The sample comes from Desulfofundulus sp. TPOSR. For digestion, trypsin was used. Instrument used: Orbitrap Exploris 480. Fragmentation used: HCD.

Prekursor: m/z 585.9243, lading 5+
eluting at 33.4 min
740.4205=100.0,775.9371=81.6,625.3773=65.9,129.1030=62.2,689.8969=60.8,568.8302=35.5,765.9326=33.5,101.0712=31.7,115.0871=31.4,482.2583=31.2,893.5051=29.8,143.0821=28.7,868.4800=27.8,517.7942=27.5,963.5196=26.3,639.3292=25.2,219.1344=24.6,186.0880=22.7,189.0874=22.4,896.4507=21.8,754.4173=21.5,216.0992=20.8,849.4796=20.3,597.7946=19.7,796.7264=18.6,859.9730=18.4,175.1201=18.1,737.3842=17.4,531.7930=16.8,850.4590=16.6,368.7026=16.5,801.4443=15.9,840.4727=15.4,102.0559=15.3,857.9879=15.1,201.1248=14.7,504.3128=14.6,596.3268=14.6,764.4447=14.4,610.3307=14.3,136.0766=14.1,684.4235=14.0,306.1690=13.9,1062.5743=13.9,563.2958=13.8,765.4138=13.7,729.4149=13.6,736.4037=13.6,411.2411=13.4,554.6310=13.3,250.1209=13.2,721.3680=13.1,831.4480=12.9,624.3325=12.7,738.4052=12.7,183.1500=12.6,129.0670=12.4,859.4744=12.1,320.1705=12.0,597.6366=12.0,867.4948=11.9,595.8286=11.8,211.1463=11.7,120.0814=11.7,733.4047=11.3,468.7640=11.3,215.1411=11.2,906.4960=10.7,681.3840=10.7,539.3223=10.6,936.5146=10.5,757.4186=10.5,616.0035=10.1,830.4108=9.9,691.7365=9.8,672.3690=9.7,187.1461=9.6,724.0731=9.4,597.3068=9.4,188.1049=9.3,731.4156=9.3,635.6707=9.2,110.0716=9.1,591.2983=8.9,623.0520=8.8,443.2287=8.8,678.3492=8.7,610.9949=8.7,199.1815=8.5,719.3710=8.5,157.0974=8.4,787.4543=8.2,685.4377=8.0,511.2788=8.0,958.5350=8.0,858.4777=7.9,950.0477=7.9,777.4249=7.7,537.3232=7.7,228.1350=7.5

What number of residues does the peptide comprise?
26 residues.

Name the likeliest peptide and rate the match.
IM[+15.9949]LHQPLGGVQGQATEIEIHAREILR
Assignment confidence: 0.99

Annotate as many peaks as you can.
175.1201 is y1+ +R, 504.3128 is y8++, 568.8302 is y9++ +E, 625.3773 is y10++ +I, 689.8969 is y11++ +E, 740.4205 is y12++ +T, 775.9371 is y13++ +A, 868.4800 is y15++ +GQ, 511.2788 is b4+, 639.3292 is b5+ +Q, 320.1705 is b5++, 849.4796 is b7+ +PL, 906.4960 is b8+ +G, 963.5196 is b9+ +G, 482.2583 is b9++, 1062.5743 is b10+ +V, 531.7930 is b10++, 595.8286 is b11++ +Q, 624.3325 is b12++ +G, 681.3840 is y11-NH3++, 731.4156 is y12-H2O++, 859.4744 is y15-H2O++, 859.9730 is y15-NH3++, 831.4480 is b7-H2O+, 830.4108 is b16-NH3++, 228.1350 is int LGG, 101.0712 is imm. Q, 102.0559 is imm. E, 110.0716 is imm. H, 596.3268 is b11++ M+1

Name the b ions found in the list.
b4, b5, b7, b8, b9, b10, b11 and b12.

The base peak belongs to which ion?
Ion y12++ is the peak at m/z 740.4205: the last 12 residues (TEIEIHAREILR), charge 2+.

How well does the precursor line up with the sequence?
+6.7 ppm, based on a calculated m/z of 585.9204.

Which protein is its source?
ATP-dependent Clp protease proteolytic subunit (clpP, A0A6N7IMC1, Desulfofundulus thermobenzoicus), residues 121 to 146; number of other genes with the same peptide: 1.